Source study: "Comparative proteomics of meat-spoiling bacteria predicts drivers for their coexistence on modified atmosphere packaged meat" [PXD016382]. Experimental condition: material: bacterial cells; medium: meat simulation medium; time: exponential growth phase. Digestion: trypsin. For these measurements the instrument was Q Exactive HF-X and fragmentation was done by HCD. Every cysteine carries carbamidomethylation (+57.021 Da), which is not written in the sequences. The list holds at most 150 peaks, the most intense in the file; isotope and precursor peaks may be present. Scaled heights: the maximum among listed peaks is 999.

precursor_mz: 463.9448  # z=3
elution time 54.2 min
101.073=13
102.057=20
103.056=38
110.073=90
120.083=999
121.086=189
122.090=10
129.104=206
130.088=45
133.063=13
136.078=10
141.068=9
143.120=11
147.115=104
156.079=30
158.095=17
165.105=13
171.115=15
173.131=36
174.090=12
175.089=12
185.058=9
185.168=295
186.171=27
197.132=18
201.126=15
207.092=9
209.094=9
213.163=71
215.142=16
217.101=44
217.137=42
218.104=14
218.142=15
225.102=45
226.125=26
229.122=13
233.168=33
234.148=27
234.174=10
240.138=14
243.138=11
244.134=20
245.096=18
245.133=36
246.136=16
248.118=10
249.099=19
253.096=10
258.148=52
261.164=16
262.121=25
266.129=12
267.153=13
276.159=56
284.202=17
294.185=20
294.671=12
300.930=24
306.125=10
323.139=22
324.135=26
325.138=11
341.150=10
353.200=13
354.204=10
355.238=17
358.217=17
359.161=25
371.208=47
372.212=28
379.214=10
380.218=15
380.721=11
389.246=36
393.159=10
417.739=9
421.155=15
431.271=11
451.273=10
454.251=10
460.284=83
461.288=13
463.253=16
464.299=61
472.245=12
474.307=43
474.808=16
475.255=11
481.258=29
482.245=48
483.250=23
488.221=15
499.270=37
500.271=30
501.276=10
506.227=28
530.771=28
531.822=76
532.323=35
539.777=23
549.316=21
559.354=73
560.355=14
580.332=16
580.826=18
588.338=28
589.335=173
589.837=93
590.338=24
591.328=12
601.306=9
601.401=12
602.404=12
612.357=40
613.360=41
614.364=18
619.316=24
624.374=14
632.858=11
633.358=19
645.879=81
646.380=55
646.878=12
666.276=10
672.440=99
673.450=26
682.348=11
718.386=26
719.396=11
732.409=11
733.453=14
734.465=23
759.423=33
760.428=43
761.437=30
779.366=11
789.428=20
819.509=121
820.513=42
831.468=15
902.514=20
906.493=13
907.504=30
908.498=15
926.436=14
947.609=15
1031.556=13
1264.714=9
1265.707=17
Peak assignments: imm. E (102.057), imm. F (120.083), imm. F 13C (121.086), imm. F 13C2 (122.090), y1-H2O (129.104), y1-NH3 (130.088), internal VA-CO (143.120), y1 (147.115), internal VA (171.115), a2 (185.168), a2 13C (186.171), internal LN(deam)-CO (201.126), b2 (213.163), internal LE-CO (215.142), internal LN(deam) (229.122), internal FL-CO (233.168), internal FL-CO 13C (234.174), internal LE (243.138), internal DK (244.134), y2-H2O (258.148), internal FL (261.164), y2 (276.159), internal LVA (284.202), internal N(deam)DK (359.161), y3 (389.246), internal FLVA (431.271), y4 (460.284), y4 13C (461.288), internal LN(deam)DK (472.245), y8 2+ (474.307), y8 2+ 13C (474.808), y9 2+ (531.822), y9 2+ 13C (532.323), y5 (559.354), y5 13C (560.355), y10-H2O 2+ (580.332), y10-NH3 2+ (580.826), y10 2+ (589.335), y10 2+ 13C (589.837), y10 2+ 13C2 (590.338), b11-H2O 2+ (613.360), y11 2+ (645.879), y11 2+ 13C (646.380), y11 2+ 13C2 (646.878), y6 (672.440), b6 (718.386), b6 13C (719.396), y7 (819.509), y7 13C (820.513), b7 (831.468), y8 (947.609)
Proposed peptide: VLN(deam)DKFLVALEK [99%]
Formula: C65H108N14O19 | Bond coverage: 11 of 11 | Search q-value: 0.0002 | From protein: Global transcriptional regulator CodY (codY, A0A1D2KW56) | Measured neutral mass: 1388.813 Da | Stretches of unproven order: none